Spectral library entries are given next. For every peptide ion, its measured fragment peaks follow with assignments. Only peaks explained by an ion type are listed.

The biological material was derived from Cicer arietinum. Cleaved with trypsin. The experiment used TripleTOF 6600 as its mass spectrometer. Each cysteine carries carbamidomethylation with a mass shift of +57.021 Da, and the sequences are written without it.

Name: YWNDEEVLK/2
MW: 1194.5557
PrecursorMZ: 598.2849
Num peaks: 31
129.1022 6 y1-H2O
130.0880 4 y1-NH3
136.0762 48 imm(Y)
147.1132 10 y1
159.0912 17 imm(W)
230.0750 3 int. ND
242.1856 3 y2-H2O
259.0941 3 int. EE
260.1976 13 y2
322.1555 37 a2
350.1494 20 b2
358.1613 3 int. EEV
359.1223 6 int. NDE
359.2648 9 y3
374.1167 4 int. DEE
464.1937 2 b3
488.1653 20 int. NDEE
488.3069 7 y4
516.7531 2 y8++
545.1995 2 int. WNDE
617.3527 10 y5
732.3734 19 y6
820.2860 1 b6-NH3
828.4080 2 y7-H2O
829.3965 13 y7-NH3
837.3145 1 b6
846.4196 100 y7
936.3859 2 b7
1015.4723 5 y8-NH3
1032.4974 30 y8
1195.5646 6 p
Confidence in the match: 99%

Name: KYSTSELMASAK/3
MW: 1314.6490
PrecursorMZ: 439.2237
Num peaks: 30
102.0562 14 imm(E)
104.0542 25 imm(M)
129.1006 15 y1-H2O
130.0847 4 y1-NH3
147.1129 14 y1
203.0826 5 int. MA
218.1495 11 y2
245.1292 5 y5-H2O++
275.1431 4 b2-NH3
305.1826 24 y3
316.1710 4 int. LMA
339.6601 4 b6-H2O++
358.2075 10 y4-H2O
376.2187 63 y4
462.2323 9 b4-H2O
480.2495 9 b4
489.2439 5 y5-H2O
507.2594 100 y5
549.2671 16 b5-H2O
567.2747 16 b5
620.3414 71 y6
678.3170 14 b6-H2O
696.3196 75 b6
731.3741 3 y7-H2O
749.3862 18 y7
781.4137 4 a7
791.3928 7 b7-H2O
809.4013 41 b7
818.4075 3 y8-H2O
940.4542 3 b8
Confidence in the match: 99%

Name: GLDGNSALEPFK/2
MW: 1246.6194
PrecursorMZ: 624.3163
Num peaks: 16
120.0779 12 imm(F)
129.1027 35 y1-H2O
143.1196 53 a2
147.1121 18 y1
171.1127 29 b2
272.1617 18 int. SAL
391.2390 100 y3
502.2655 18 y4-H2O
503.2590 12 y4-NH3
633.3665 14 y5
704.3973 12 y6
791.4272 29 y7
905.4790 29 y8
962.4999 24 y9
1060.5038 18 y10-NH3
1077.5244 77 y10
Confidence in the match: 99%

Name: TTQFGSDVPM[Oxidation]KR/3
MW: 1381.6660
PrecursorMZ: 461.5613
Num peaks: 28
120.0834 15 imm(F)
175.1079 77 a2
185.0916 23 b2-H2O
203.1026 68 b2
205.0957 11 int. FG
248.1395 16 int. QF-CO
276.1334 9 int. QF
313.1519 23 b3-H2O
331.1590 15 b3
394.1974 11 y10+++
407.1569 9 int. FGSD
478.2351 9 b4
483.3051 50 y4-CH4SO
547.3010 95 y4
581.7863 48 y10-H2O++
582.3740 11 y5-CH4SO
646.3703 40 y5
719.2950 15 b7-H2O
737.3079 8 b7
841.4542 14 y8-CH4SO
848.4197 11 y7
905.4463 35 y8
988.5167 12 y9-CH4SO
1052.5168 70 y9
1163.5616 85 y10-NH3
1180.5773 100 y10
1281.6205 28 y11
1382.6689 37 p
Confidence in the match: 99%

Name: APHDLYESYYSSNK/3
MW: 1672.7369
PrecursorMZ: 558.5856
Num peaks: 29
102.0541 11 imm(E)
136.0753 97 imm(Y)
147.1135 10 y1
223.1070 26 int. SY-CO
251.1017 8 int. SY
253.0934 7 int. HD
261.1548 12 y2
293.1134 7 int. YE
331.1609 8 y3-NH3
348.1851 15 y3
350.1466 13 int. PHD
366.1767 7 int. HDL
413.6902 8 b7++
418.1902 10 y4-NH3
435.2184 78 y4
534.2621 17 b5
598.2826 100 y5
669.3384 8 a6
697.3340 21 b6
755.3339 11 int. PHDLYE
761.3495 19 y6
826.3818 16 b7
848.3813 41 y7
895.3861 23 b8-H2O
913.3981 22 b8
977.4191 13 y8
1058.4614 13 b9-H2O
1076.4763 11 b9
1395.6122 1 b12-H2O
Confidence in the match: 99%